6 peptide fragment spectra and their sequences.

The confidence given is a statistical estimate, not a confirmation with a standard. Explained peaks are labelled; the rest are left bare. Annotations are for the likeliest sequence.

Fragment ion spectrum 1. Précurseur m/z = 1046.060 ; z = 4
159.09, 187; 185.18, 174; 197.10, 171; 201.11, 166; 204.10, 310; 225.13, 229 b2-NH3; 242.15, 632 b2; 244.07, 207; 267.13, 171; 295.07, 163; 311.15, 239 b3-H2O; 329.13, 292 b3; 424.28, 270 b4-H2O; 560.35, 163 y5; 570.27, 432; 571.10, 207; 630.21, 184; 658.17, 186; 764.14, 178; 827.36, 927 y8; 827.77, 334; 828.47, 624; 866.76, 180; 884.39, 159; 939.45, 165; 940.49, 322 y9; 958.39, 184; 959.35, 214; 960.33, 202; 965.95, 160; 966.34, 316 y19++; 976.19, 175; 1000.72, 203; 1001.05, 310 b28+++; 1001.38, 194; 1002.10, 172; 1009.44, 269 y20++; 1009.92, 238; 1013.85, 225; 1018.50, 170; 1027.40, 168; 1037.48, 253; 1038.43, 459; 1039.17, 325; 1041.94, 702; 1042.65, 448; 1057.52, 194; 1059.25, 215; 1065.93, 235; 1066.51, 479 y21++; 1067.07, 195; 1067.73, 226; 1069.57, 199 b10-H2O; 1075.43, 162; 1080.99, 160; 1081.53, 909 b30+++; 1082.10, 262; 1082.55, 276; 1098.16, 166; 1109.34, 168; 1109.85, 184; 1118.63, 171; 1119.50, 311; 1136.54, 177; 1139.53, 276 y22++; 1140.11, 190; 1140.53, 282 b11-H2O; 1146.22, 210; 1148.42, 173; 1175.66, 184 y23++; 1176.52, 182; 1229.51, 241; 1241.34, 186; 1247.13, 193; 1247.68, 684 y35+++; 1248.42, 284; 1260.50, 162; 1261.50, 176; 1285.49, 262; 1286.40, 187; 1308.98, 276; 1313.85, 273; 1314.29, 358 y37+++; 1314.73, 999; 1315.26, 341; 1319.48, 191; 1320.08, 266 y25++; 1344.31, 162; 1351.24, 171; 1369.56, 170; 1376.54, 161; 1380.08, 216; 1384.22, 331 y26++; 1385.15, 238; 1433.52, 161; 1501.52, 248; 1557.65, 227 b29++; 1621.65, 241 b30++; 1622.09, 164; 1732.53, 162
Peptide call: LQSLGTEKETAQKEC[Carbamidomethyl]EAFLSTRPVGPAALQLPVALNSVK (prob. 90%)

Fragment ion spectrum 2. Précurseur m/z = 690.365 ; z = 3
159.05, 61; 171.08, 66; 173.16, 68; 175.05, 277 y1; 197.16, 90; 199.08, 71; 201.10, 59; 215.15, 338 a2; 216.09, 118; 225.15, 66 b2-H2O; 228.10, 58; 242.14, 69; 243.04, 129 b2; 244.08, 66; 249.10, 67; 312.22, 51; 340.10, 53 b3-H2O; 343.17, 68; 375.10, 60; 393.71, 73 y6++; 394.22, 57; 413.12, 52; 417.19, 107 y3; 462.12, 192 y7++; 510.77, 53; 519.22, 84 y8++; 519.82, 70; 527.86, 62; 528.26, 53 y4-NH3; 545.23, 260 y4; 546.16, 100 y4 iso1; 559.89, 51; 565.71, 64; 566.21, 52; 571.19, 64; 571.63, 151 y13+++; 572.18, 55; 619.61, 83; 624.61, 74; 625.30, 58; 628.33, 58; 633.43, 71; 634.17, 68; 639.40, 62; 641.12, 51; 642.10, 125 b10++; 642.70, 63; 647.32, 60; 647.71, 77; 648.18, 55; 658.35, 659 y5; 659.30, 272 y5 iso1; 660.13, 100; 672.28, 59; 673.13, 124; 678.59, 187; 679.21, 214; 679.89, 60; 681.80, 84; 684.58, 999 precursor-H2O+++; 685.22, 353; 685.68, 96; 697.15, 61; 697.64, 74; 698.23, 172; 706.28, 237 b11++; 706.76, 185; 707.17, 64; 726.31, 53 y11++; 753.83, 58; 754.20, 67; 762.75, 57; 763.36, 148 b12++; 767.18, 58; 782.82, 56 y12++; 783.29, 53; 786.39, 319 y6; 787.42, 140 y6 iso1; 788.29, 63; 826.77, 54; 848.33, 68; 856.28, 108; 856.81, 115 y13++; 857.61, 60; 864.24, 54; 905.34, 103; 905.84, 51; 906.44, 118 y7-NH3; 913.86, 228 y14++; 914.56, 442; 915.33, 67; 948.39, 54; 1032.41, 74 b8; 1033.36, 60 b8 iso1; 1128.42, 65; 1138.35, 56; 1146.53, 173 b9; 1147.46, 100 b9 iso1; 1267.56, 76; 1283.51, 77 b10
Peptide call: ELDFLREENHKLQLER (prob. 99%)

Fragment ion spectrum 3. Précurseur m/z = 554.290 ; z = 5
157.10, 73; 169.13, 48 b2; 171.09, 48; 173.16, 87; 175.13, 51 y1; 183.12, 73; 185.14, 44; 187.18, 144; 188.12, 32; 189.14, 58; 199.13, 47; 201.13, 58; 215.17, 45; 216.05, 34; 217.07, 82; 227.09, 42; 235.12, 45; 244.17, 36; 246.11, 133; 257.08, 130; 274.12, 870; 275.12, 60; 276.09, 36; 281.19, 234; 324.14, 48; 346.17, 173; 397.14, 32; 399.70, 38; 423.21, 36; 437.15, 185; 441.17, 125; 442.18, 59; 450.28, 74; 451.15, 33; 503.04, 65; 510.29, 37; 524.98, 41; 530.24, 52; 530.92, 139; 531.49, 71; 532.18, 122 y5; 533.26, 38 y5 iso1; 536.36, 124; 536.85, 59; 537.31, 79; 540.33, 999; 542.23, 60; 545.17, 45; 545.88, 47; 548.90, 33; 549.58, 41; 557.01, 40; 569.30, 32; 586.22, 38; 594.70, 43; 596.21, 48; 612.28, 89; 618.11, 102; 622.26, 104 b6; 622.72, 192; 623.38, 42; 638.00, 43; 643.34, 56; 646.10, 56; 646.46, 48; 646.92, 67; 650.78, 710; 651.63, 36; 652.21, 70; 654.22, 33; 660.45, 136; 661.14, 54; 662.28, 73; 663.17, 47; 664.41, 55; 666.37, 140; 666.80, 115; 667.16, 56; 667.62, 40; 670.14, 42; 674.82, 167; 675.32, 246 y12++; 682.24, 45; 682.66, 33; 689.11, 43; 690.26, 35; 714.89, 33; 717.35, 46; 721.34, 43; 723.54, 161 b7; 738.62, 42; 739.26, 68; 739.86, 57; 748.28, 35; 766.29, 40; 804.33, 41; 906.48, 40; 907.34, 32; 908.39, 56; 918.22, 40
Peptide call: APLSRPTPLEDLEGRIHSHEGTAQR (prob. 99%)

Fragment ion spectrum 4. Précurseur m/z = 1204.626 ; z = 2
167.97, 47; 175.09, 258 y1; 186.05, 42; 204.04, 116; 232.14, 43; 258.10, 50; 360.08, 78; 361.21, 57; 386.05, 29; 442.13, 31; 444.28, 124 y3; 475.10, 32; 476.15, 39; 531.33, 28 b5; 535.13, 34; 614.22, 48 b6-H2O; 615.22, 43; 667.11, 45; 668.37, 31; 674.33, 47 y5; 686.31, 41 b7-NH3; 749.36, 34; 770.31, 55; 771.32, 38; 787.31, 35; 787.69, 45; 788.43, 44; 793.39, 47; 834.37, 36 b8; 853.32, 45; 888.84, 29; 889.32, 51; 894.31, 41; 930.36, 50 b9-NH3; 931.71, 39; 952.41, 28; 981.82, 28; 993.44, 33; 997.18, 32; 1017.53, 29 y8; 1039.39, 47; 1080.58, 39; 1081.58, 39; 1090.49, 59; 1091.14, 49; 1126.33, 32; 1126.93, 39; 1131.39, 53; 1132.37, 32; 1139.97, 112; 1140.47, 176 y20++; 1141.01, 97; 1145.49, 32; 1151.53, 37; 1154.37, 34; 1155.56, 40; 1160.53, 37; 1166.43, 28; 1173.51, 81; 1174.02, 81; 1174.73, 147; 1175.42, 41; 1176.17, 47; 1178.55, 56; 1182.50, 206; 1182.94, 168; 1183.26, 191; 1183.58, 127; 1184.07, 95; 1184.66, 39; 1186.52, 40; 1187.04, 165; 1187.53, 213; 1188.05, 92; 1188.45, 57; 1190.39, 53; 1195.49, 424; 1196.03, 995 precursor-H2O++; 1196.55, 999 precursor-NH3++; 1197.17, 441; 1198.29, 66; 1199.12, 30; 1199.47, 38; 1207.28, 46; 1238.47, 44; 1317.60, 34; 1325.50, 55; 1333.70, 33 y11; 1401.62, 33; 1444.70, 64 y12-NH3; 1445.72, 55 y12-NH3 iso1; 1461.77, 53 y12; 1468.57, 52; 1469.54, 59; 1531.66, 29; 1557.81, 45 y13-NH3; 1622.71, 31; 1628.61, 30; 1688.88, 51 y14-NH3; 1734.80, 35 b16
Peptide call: EVSTNTAMIQTSKTEITELRR (prob. 99%)

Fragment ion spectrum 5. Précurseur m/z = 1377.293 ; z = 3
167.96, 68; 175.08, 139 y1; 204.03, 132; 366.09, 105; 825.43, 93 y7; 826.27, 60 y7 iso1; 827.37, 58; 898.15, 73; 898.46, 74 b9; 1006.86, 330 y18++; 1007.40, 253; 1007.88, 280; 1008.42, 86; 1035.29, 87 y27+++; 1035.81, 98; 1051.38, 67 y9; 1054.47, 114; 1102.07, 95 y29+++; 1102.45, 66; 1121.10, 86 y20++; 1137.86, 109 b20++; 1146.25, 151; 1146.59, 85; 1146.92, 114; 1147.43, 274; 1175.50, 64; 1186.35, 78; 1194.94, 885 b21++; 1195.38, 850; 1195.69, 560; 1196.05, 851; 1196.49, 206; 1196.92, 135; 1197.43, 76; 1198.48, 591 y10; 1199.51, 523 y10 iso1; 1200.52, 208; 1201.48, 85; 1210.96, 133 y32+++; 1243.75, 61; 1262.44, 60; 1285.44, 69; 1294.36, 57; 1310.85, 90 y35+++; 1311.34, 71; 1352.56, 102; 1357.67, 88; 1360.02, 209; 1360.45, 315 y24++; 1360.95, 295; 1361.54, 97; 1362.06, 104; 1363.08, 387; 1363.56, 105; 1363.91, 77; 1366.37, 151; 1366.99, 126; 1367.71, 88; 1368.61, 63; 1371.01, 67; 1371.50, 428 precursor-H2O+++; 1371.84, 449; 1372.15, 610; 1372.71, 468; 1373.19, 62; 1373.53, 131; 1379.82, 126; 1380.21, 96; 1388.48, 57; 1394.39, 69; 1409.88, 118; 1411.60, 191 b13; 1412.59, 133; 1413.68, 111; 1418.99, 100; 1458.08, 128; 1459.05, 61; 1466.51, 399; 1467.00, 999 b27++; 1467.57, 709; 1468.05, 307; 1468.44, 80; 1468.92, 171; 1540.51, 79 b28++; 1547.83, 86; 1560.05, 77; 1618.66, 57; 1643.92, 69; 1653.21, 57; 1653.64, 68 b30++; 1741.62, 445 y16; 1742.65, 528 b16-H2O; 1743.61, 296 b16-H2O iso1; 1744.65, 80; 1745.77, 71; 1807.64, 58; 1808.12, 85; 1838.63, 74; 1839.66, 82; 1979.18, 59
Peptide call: SLGQNPTEAELRDMMSEIDRDGNGTVDFPEFLGMMAR (prob. 90%)

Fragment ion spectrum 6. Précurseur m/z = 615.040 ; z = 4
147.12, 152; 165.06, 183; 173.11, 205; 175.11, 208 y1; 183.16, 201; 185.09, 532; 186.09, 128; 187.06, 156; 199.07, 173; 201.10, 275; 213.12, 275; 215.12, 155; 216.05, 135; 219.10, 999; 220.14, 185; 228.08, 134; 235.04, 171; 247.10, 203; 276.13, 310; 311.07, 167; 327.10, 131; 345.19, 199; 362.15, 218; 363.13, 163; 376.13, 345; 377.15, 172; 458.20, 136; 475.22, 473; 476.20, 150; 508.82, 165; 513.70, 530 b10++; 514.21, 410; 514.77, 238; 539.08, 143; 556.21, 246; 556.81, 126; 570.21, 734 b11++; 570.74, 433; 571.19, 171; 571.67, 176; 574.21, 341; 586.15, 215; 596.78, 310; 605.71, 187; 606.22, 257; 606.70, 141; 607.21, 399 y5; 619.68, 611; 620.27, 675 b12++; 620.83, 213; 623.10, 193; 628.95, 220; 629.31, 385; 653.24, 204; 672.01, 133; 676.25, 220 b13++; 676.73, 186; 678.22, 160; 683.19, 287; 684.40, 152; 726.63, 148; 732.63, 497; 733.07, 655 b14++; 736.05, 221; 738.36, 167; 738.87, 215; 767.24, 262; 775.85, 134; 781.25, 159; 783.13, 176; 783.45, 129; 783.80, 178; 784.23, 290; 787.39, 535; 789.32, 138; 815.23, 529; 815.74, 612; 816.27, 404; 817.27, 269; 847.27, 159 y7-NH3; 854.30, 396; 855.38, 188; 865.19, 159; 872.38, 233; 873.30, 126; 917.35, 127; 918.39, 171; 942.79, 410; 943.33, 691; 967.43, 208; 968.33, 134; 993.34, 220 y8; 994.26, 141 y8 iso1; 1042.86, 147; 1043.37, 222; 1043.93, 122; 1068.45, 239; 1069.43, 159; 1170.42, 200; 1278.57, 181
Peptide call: HQHGSHGGLDIVIIEQEDDSDR (prob. 99%)

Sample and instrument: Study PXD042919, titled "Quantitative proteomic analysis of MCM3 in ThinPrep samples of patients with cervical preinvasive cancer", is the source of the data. Sample source (organism): Homo sapiens. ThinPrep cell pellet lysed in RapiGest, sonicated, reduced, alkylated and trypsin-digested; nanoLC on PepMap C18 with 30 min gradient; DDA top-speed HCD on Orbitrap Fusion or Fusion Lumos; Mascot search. Digestion protease: trypsin. Fragment tolerance: 0.5 m/z.